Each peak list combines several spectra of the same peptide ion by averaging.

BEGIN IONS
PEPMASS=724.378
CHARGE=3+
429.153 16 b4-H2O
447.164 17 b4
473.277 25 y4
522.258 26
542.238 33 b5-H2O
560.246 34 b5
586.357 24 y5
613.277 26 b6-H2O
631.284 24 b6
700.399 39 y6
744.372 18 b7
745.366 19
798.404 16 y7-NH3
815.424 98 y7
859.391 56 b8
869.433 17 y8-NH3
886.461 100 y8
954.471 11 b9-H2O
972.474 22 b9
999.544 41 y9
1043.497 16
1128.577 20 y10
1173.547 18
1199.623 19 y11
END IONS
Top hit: TEESIALDIAELADNLQLGR
Match probability: 0.99
Mods: none
Theoretical neutral mass: 2170.1117 Da
Share of listed intensity explained: 89%
Cleavages seen: 13 of 19
Stretches of unproven order: T1-S4, Q17-R20

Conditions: Sample species: Zea mays. MS2 fragmentation method: CID.